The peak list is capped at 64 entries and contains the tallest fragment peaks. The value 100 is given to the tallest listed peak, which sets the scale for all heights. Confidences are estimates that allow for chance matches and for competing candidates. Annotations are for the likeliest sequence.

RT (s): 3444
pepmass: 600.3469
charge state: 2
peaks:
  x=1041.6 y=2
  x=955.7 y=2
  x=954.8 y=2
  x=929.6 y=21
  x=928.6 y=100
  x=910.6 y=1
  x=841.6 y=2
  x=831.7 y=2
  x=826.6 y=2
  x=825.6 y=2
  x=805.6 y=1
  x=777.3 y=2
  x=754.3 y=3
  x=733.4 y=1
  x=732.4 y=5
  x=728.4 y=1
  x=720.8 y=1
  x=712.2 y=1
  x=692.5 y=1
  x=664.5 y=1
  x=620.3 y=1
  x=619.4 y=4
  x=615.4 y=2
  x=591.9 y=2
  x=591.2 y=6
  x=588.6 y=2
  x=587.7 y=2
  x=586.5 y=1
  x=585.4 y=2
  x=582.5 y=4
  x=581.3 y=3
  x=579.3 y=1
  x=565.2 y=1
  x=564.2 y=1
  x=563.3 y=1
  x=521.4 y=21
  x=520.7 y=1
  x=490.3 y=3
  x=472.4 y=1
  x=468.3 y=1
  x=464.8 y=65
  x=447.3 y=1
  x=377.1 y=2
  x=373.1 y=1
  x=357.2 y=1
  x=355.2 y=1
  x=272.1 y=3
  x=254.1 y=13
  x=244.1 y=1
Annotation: 254.1 b3-18; 272.1 b3; 464.8 y8^2+; 490.3 y4; 521.4 y9^2+; 581.3 b6; 619.4 y5; 620.3 y5 isotope; 732.4 y6; 733.4 y6 isotope; 928.6 y8; 929.6 y8 isotope; 1041.6 y9
Possible identities:
1) ASIPVLELTEK, near certain, 99%
PTMs: none
Monoisotopic mass: 1198.6809 Da
Precursor mass error: -1.4 ppm
Matched intensity: 80%
Bonds covered: 5 of 10
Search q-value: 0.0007
Organism: Butyrivibrio fibrisolvens
Observed mass: 1198.679 Da
Stretches of unproven order: A1-S2, P4-V5, L8-K11

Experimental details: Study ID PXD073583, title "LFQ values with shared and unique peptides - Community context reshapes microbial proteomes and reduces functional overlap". Recorded for this sample: medium: YCFA medium. The digest was prepared with trypsin. Fragmentation: CID. Low-resolution MS/MS; allow 0.5 m/z on fragment masses.